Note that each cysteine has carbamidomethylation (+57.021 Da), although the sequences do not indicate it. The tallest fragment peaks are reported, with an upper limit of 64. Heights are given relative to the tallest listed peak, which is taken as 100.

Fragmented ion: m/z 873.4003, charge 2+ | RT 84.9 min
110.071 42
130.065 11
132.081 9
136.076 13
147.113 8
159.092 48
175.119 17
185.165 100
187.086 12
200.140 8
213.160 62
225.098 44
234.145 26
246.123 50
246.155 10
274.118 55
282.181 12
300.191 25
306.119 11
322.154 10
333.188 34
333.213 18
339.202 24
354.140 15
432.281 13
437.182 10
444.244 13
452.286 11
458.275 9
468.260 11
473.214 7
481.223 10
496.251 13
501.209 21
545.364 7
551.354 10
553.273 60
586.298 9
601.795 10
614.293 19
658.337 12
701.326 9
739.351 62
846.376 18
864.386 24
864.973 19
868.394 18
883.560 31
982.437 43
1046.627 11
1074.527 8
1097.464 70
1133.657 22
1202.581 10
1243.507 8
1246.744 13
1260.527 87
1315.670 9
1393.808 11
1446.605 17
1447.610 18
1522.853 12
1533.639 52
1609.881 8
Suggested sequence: LVSWYDNEWGYSAR (99%)
Chemical formula: C81H108N20O24
Theoretical neutral mass: 1744.7845 Da
Explained intensity: 62%
Cleavages seen: 12 of 13
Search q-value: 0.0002
Precursor neutral mass: 1744.786 Da
Residues the ladder does not order: L1-V2
Assignments: {"y1": 175.119, "y2": 246.155, "y3": 333.188, "y4": 496.251, "y5": 553.273, "y6": 739.351, "y7": 868.394, "y8": 982.437, "y9": 1097.464, "y10": 1260.527, "y11": 1446.605, "y12": 1533.639, "b2": 213.160, "b3": 300.191, "y10-NH3": 1243.507, "b3-H2O": 282.181, "b4-H2O": 468.260, "a2": 185.165, "precursor-H2O(2+)": 864.386, "internal SW-CO": 246.123, "internal SW": 274.118, "internal SWY": 437.182, "immonium Y": 136.076, "immonium W": 159.092, "y11+i": 1447.610}

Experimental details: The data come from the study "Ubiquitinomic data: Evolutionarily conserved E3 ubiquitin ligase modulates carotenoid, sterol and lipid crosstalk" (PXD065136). Organism: Phaffia rhodozyma. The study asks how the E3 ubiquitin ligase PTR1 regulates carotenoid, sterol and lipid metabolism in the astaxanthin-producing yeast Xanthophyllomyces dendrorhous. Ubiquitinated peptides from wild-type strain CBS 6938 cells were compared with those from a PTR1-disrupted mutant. Experimental condition: strain: CBS 6938; material: cells; time: 12 h culture; extract: K-ε-GG ubiquitin remnant peptide enrichment. The digest was prepared with trypsin. Instrument: Q Exactive HF-X (fragmentation by HCD).